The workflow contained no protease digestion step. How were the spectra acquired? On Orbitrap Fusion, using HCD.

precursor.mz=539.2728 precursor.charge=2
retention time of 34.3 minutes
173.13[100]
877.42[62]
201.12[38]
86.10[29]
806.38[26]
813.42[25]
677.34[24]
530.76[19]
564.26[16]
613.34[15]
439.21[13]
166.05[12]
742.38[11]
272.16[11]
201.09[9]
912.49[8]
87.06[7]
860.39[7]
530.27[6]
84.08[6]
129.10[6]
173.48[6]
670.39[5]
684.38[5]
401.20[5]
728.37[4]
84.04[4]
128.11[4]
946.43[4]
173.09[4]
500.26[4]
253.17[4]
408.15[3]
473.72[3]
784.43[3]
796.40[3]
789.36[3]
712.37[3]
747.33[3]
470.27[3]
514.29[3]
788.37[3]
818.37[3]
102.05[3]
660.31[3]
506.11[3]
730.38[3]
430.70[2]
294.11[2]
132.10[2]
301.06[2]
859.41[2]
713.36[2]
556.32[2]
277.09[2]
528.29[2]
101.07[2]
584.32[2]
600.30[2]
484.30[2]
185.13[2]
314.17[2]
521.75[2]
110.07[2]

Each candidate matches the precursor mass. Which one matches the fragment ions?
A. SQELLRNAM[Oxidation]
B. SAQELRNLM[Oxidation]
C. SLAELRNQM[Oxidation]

Answer: C
Matched b and y ion counts: 2 for A, 2 for B and 15 for C.

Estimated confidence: confident
Ions assigned:
- 173.13: a2
- 877.42: y7
- 201.12: b2
- 86.10: immonium L/I
- 806.38: y6
- 813.42: y7-CH4SO
- 677.34: y5
- 530.76: precursor-NH3²⁺
- 564.26: y4
- 613.34: y5-CH4SO
- 439.21: y7²⁺
- 166.05: y1
- 742.38: y6-CH4SO
- 272.16: b3
- 201.09: internal-AE
- 912.49: b8
- 87.06: immonium N
- 860.39: y7-NH3
- 530.27: precursor-H2O²⁺
- 670.39: b6
- 401.20: b4
- 84.04: immonium E-H2O
- 173.09: internal-AE-CO
- 500.26: y4-CH4SO
- 408.15: y3
- 784.43: b7
- 789.36: y6-NH3
- 470.27: internal-AELR
- 514.29: b5
- 788.37: y6-H2O
- 102.05: immonium E
- 660.31: y5-NH3
- 430.70: y7-NH3²⁺
- 294.11: y2
- 859.41: y7-H2O
- 277.09: y2-NH3
- 101.07: immonium Q
- 185.13: internal-LA
- 314.17: internal-LAE